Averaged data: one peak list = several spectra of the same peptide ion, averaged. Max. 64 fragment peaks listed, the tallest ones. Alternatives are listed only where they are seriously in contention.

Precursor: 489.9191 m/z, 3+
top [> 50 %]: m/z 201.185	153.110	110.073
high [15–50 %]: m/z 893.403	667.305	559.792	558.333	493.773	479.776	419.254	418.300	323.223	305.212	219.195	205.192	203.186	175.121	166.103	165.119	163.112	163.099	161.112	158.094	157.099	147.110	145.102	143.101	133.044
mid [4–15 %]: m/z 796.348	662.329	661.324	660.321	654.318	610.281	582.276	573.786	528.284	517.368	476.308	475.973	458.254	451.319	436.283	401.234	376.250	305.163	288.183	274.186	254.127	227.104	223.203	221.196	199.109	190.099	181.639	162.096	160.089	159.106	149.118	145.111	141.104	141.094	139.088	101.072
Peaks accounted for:
y1	175.12
y5	610.28
y6	667.31
y7	796.35
y8	893.40
b1	419.25
b2++	288.18
b4++	401.23
b6++	458.25
b7++	493.77
b8++	573.79
y1-NH3	158.09
y2-NH3	305.16
b2-NH3	558.33
imm(C(cam))	133.04
intact tag	305.21
Peptide: (itraq8)-NRPEGGAC(cam)FR, 99%
Formula: C54[13C]7H98N21[15N]O18S; Monoisotopic mass: 1466.7355 Da; Share of listed intensity explained: 26%; Backbone bonds with an ion: 9 of 9; Source protein: Sensor protein KdpD (kdpD, P21865); Order not shown by the fragments: none

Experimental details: organism=Escherichia coli. The experiment used HCD for fragmentation.